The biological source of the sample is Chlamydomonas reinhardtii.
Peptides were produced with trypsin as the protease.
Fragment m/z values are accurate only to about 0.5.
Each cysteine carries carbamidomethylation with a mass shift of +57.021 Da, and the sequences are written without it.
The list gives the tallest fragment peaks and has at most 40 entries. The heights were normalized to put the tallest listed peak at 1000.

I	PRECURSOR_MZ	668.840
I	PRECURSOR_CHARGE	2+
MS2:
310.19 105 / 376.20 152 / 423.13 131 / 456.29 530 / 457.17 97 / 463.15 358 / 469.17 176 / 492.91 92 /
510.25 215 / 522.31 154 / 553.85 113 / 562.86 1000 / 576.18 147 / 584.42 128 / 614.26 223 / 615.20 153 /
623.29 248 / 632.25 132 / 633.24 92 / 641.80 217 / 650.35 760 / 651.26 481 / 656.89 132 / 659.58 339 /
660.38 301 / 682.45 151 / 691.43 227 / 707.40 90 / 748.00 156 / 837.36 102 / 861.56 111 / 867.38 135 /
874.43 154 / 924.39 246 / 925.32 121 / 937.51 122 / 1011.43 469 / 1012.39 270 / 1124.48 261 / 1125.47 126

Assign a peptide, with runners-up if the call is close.
VLLSGCMLSGGSR (confidence 99%)

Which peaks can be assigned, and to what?
376.20 is y4; 463.15 is y5; 562.86 is y11++; 576.18 is y6; 659.58 is precursor-H2O++; 707.40 is y7; 867.38 is y8; 874.43 is b8; 924.39 is y9; 925.32 is y9 iso1; 1011.43 is y10; 1012.39 is y10 iso1; 1124.48 is y11; 1125.47 is y11 iso1

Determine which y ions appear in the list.
y4, y5, y6, y7, y8, y9, y10 and y11.